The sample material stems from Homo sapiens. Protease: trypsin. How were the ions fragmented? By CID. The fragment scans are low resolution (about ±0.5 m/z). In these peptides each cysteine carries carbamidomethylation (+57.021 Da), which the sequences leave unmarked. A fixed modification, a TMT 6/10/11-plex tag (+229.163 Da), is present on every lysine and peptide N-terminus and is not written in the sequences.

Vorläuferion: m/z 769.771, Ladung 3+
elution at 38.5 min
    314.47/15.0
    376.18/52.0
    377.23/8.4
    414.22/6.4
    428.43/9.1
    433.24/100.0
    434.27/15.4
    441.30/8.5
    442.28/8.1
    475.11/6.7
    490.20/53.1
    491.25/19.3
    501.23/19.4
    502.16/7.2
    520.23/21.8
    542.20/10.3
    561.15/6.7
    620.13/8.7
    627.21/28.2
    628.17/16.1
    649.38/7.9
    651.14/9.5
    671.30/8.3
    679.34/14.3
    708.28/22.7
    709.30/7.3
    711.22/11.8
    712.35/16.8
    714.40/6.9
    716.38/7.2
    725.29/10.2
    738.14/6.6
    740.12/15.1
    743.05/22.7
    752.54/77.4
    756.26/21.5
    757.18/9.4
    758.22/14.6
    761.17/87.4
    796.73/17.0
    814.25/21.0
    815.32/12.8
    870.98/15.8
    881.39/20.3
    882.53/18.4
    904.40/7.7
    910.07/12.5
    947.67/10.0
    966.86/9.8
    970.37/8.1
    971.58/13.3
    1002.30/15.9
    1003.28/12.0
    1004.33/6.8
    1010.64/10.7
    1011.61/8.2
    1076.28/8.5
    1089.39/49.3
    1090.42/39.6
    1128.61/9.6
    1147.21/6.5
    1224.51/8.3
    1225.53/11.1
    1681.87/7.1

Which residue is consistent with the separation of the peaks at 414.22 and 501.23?
Here the gap is 87.01, a match for serine (S) with its residue mass of 87.03.

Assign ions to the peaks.
y1+ 376.18; y2+ 433.24; y3+ 490.20; y4+ 627.21; y5+ 756.26; y6++ 428.43; y7+ 970.37; y8++ 542.20; y10++ 649.38; y15++ 904.40; y16++ 947.67; b2+ 414.22; b3+ 501.23; b5+ 711.22; b7+ 881.39; b7++ 441.30; b8+ 1010.64; b10+ 1224.51; b17++ 966.86; y1+ isotope 377.23; y2+ isotope 434.27; y3+ isotope 491.25; b3+ isotope 502.16; y5+ isotope 757.18; b8+ isotope 1011.61

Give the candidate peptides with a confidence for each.
ALSPLGIEVDIDVEHGGK
Confidence: 99%
Alternative assignments: none found

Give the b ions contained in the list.
b2, b3, b5, b7, b8, b10 and b17.

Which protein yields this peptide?
Sequestosome-1 (SQSTM1, Q13501), residues 247 to 264.

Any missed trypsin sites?
There are none.